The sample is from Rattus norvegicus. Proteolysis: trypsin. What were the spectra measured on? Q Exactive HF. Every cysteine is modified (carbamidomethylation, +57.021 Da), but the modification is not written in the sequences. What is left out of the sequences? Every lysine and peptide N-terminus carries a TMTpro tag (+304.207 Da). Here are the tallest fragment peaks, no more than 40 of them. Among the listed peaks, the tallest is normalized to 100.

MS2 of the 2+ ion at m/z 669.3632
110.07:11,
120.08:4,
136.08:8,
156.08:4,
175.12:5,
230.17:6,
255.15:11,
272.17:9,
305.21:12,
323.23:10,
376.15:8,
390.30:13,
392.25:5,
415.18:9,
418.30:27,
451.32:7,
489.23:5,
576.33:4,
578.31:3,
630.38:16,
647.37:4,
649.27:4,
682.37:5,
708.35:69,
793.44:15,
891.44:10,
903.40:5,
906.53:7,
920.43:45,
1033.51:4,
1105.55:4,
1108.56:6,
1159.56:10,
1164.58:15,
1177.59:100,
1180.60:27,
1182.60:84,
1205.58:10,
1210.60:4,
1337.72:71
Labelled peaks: 1337.72 (prec+) | 708.35 (y5+) | 920.43 (y7+) | 418.30 (b1+) | 630.38 (b3+) | 793.44 (b4+) | 390.30 (a1+) | 305.21 (tag ion) | 255.15 (y2-NH3+) | 272.17 (y2+) | 415.18 (y3-NH3+) | 376.15 (int PDY) | 136.08 (Imm-Y) | 906.53 (b5+) | 903.40 (y7-NH3+) | 175.12 (y1+) | 489.23 (int PDYI) | 649.27 (int PDYIC)
First choice: LPDYICPR - confident
PTMs: only the fixed ones
Matched intensity: 50%
Bonds covered: 6 of 7
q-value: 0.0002
Protein match: RING-type E3 ubiquitin transferase (Rnf126, A0ABZ3NNE8)
Taxon: Rattus norvegicus
Stretches of unproven order: P2-D3